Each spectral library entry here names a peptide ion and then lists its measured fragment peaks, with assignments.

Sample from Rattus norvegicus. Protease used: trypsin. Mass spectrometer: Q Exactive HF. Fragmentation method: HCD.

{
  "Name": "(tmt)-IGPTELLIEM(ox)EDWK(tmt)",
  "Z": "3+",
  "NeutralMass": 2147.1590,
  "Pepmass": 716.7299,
  "mass_to_charge": [102.056, 105.952, 120.080, 136.076, 159.092, 167.081, 175.118, 195.076, 196.060, 197.128, 199.179, 213.087, 215.137, 225.123, 227.174, 230.171, 243.134, 255.143, 259.075, 272.172, 277.085, 304.289, 315.260, 326.170, 343.254, 354.166, 355.165, 355.206, 356.215, 364.211, 375.272, 376.223, 376.276, 388.116, 390.166, 392.110, 393.232, 420.758, 421.250, 439.257, 467.251, 468.249, 477.294, 503.140, 506.315, 507.319, 533.840, 539.339, 562.356, 580.339, 588.307, 598.370, 619.394, 654.366, 677.263, 677.382, 689.408, 695.392, 698.464, 699.419, 726.410, 727.421, 732.476, 733.480, 765.397, 770.395, 782.425, 788.402, 806.424, 807.414, 812.489, 839.496, 840.504, 842.500, 845.560, 846.564, 853.464, 889.463, 890.454, 917.603, 925.591, 926.574, 952.583, 953.602, 955.577, 966.556, 967.537, 1000.506, 1001.482, 1018.507, 1064.477, 1065.453, 1066.678, 1082.500, 1084.487, 1131.572, 1159.669, 1160.699, 1195.677, 1274.668],
  "abundance": [12, 4, 4, 4, 10, 5, 7, 5, 3, 4, 8, 4, 4, 7, 8, 24, 14, 5, 20, 87, 13, 5, 3, 4, 14, 41, 4, 7, 4, 4, 4, 3, 98, 4, 4, 5, 4, 10, 6, 16, 44, 6, 9, 5, 3, 4, 5, 26, 77, 13, 3, 7, 7, 24, 3, 46, 3, 7, 3, 4, 4, 84, 6, 7, 6, 4, 28, 7, 35, 9, 8, 4, 100, 6, 4, 7, 51, 19, 8, 6, 4, 6, 4, 87, 8, 9, 4, 12, 3, 22, 7, 3, 25, 17, 4, 9, 8, 29, 11, 3],
  "label": ["Imm-E", "", "", "", "Imm-W", "", "", "", "", "", "internal-LL-CO", "", "internal-EL-CO", "internal-EL-H2O", "internal-LL", "tag ion", "internal-EL", "", "internal-EM(ox)-H2O", "", "internal-EM(ox)", "", "a1", "", "b1", "", "", "", "internal-ELL", "", "", "", "y1", "", "", "internal-M(ox)ED", "", "", "", "", "", "", "", "", "", "", "", "", "y2", "", "", "b4", "", "", "", "y3", "", "parent-CH4SO^3", "", "", "", "b5", "", "", "", "", "", "", "y4", "", "", "", "b6", "", "", "", "", "y5-CH4SO", "", "", "", "", "", "", "", "", "", "", "", "y6-CH4SO", "", "", "b8", "y6", "", "", "", "", "", ""]
}
Estimated probability: 0.99

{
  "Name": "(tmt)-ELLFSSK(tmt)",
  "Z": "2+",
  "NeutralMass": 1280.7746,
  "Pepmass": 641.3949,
  "mass_to_charge": [101.071, 102.055, 104.053, 110.072, 115.087, 120.072, 120.081, 136.076, 159.092, 173.149, 175.119, 175.156, 188.159, 199.108, 217.178, 217.203, 227.103, 230.096, 230.171, 238.118, 248.181, 258.090, 281.132, 301.208, 316.702, 329.130, 331.219, 343.254, 359.212, 365.742, 376.276, 386.298, 400.283, 414.292, 433.236, 433.295, 457.808, 458.296, 463.310, 466.315, 471.315, 472.297, 473.326, 478.180, 480.311, 489.364, 490.320, 491.307, 513.362, 528.335, 529.318, 530.391, 534.348, 545.318, 546.381, 547.784, 550.341, 555.331, 557.380, 570.384, 585.382, 598.825, 603.405, 606.330, 613.439, 614.378, 631.400, 632.383, 635.717, 636.378, 660.356, 661.398, 666.882, 676.358, 677.372, 697.410, 723.416, 729.390, 732.449, 733.366, 748.432, 776.426, 777.456, 780.443, 793.943, 804.412, 810.494, 846.442, 861.997, 868.467, 883.519, 883.995, 923.574, 960.480, 1000.457, 1052.628, 1123.663, 1124.657, 1128.676, 1238.652],
  "abundance": [8, 6, 7, 39, 8, 5, 63, 12, 11, 6, 8, 5, 7, 7, 5, 24, 11, 7, 100, 5, 26, 12, 7, 11, 5, 6, 7, 12, 21, 7, 60, 7, 5, 10, 5, 17, 23, 6, 10, 6, 7, 20, 8, 6, 31, 5, 25, 15, 25, 12, 35, 7, 5, 6, 15, 7, 14, 5, 5, 7, 15, 5, 14, 8, 14, 8, 10, 11, 5, 5, 12, 5, 8, 7, 12, 22, 5, 8, 8, 15, 13, 8, 12, 13, 5, 21, 11, 5, 5, 8, 7, 5, 11, 5, 5, 5, 12, 27, 6, 5],
  "label": ["", "Imm-E", "", "", "", "", "Imm-F", "", "", "", "", "", "", "", "", "", "", "", "tag ion", "", "", "", "", "", "", "", "a1", "", "b1", "", "y1", "", "", "", "", "", "", "", "y2", "", "", "b2", "", "", "", "", "", "", "", "", "", "", "", "", "", "", "y3", "", "", "", "b3", "", "", "", "", "", "", "", "", "", "", "", "", "", "", "y4", "", "", "b4", "", "", "", "", "", "", "", "y5", "", "", "", "", "", "y6", "", "", "", "", "", "", ""]
}
Estimated probability: 0.99

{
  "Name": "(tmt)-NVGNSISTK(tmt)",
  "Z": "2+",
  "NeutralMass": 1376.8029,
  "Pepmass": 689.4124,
  "mass_to_charge": [110.072, 112.088, 116.071, 136.076, 155.082, 158.092, 171.077, 173.150, 175.119, 176.160, 188.160, 217.608, 217.631, 217.652, 230.171, 248.181, 268.131, 273.214, 314.174, 316.220, 344.214, 359.213, 376.276, 388.242, 415.290, 416.235, 433.302, 443.283, 477.325, 500.304, 501.321, 529.319, 558.344, 564.358, 568.329, 585.339, 586.341, 614.350, 625.323, 637.411, 657.388, 658.407, 667.400, 668.028, 668.371, 668.713, 671.392, 672.373, 673.360, 674.396, 677.444, 680.411, 680.899, 681.893, 683.382, 701.378, 724.423, 724.760, 756.775, 757.111, 764.472, 775.782, 778.442, 786.467, 799.465, 813.464, 813.796, 814.460, 830.136, 832.461, 832.802, 833.127, 853.462, 864.815, 865.129, 865.469, 867.480, 867.812, 878.515, 883.830, 884.158, 884.491, 901.494, 916.510, 921.490, 921.839, 922.177, 935.541, 954.425, 955.957, 962.540, 1002.544, 1020.557, 1034.607, 1148.657, 1204.662, 1206.664, 1219.694, 1220.687, 1222.692],
  "abundance": [14, 6, 4, 5, 5, 4, 8, 5, 23, 4, 4, 6, 13, 3, 78, 68, 4, 5, 8, 3, 36, 3, 29, 7, 13, 28, 5, 24, 11, 8, 6, 22, 11, 24, 5, 4, 100, 9, 38, 6, 4, 4, 8, 4, 7, 4, 8, 6, 9, 7, 8, 19, 56, 6, 4, 11, 4, 4, 4, 6, 8, 5, 6, 4, 4, 8, 4, 15, 5, 5, 7, 4, 8, 9, 4, 5, 5, 4, 5, 5, 7, 3, 7, 4, 9, 10, 5, 28, 4, 4, 4, 5, 6, 15, 10, 4, 6, 18, 42, 38],
  "label": ["", "", "", "", "", "", "", "", "", "", "", "", "", "", "tag ion", "", "", "", "", "a1", "b1", "", "y1", "", "a2", "", "", "b2", "y2", "b3", "", "", "", "y3", "", "", "", "b4", "", "", "", "", "", "", "", "", "", "", "", "", "y4", "parent-H2O^2", "parent-NH3^2", "", "", "b5", "", "", "", "", "y5", "", "", "a6", "", "", "", "b6", "", "", "", "", "", "", "", "", "", "", "y6", "", "", "", "b7", "", "", "", "", "y7", "", "", "", "b8", "", "y8", "", "", "", "", "", ""]
}
Estimated probability: 0.99